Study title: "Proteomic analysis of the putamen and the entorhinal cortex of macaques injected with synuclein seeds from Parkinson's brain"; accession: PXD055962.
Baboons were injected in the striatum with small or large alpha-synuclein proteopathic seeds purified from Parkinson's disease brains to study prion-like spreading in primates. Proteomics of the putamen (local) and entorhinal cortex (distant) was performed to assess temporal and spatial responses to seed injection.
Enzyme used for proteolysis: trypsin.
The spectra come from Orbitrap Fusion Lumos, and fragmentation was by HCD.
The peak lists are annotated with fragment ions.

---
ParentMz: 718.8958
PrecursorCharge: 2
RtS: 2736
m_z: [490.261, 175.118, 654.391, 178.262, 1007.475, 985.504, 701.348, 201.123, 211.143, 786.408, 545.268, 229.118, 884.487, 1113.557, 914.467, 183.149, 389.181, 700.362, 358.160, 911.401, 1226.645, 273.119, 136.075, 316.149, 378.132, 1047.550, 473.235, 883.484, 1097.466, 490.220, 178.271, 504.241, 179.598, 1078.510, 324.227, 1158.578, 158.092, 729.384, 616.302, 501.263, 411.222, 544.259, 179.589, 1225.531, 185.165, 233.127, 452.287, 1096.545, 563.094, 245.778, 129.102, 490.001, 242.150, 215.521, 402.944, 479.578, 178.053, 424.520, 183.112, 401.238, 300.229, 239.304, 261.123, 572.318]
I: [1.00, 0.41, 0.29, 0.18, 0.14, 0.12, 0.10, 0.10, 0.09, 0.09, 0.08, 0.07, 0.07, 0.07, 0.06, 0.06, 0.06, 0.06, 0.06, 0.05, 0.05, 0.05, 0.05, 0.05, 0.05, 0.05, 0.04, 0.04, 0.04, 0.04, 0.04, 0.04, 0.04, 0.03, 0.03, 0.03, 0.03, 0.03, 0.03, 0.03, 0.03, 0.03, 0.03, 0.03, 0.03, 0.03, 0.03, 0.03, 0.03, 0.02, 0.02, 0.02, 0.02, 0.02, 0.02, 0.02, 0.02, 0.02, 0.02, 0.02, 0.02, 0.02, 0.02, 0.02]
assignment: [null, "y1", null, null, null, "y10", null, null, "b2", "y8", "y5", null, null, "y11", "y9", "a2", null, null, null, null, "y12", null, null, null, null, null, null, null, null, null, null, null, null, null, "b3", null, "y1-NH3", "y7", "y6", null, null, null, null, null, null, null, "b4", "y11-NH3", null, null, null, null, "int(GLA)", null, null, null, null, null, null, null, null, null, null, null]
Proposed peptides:
#1 PLLQAQGLAPSGER - 99%
Intensity explained: 28%
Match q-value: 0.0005
Protein: Protein bassoon (A0A096NDF4)
Position in protein: 83-96
Observed mass: 1435.777 Da